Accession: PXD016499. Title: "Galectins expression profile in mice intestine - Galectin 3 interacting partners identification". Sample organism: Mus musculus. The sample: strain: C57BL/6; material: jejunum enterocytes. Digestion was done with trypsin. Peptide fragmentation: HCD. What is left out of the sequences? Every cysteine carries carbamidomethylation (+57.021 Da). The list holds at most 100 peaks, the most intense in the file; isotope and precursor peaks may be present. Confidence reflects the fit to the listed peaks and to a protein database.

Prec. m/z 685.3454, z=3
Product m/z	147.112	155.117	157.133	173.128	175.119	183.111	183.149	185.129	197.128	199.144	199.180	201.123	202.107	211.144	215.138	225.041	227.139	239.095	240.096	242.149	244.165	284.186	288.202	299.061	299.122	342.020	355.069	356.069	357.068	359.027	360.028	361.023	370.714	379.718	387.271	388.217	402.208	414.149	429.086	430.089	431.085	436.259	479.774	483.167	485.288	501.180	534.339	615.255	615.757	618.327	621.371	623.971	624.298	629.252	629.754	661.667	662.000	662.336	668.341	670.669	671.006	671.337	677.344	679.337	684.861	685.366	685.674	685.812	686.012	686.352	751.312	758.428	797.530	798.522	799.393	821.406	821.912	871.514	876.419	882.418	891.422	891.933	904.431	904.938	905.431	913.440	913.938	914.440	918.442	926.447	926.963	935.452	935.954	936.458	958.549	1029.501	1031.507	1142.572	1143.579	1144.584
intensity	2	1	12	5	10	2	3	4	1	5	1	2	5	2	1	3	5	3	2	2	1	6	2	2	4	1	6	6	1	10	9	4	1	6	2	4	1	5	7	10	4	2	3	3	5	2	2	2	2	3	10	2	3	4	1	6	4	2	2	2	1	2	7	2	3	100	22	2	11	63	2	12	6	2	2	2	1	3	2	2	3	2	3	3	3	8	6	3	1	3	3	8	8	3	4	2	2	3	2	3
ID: ALGGASGGYTTGPEPLVSLLR plus a calcium ion in place of two protons (+37.947 Da), site not determined (prob. 40%)
Peaks accounted for:
175.119,y1
288.202,y2
797.530,y7
799.393,y15++
935.452,y19++
623.971,y19+++
661.667,y20+++
185.129,b2
242.149,b3
926.447,y19-H2O++
918.442,b11-H2O
157.133,a2
679.337,precursor-H2O+++
662.000,y20+++ isotope
662.336,y20+++ 2nd isotope
935.954,y19++ isotope
936.458,y19++ 2nd isotope